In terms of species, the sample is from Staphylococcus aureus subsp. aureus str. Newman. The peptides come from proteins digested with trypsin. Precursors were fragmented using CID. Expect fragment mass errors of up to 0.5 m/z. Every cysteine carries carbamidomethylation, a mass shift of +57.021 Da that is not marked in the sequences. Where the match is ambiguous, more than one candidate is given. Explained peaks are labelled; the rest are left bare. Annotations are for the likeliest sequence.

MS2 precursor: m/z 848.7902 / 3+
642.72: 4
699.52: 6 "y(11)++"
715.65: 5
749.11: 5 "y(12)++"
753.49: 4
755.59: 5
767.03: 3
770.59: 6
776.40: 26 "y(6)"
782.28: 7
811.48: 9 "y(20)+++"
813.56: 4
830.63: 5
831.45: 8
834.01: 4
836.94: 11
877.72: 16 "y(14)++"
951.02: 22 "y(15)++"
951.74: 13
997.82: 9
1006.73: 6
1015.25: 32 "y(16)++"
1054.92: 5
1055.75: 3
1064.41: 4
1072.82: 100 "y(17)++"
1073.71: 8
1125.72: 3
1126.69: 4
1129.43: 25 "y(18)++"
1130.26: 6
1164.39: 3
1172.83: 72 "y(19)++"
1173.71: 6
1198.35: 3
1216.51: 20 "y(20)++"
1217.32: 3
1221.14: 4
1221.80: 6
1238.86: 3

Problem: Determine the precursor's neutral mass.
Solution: In daltons, 2543.349, from (m/z − 1.00728) × 3.

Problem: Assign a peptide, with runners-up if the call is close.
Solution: LSSIDQFEQVIEENK(+8)YVFVLK(+8) (prob. 99%)

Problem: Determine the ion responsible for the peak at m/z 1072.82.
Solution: It is y(17)++ at m/z 1072.82: the last 17 residues (DQFEQVIEENKYVFVLK), charge 2+.

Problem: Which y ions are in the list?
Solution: y6, y11, y12, y14, y15, y16, y17, y18, y19 and y20.

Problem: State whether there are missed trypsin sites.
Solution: None present.

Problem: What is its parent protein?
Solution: Uncharacterized protein (NWMN_0710, A0A0H3K7K9), residues 5 to 25.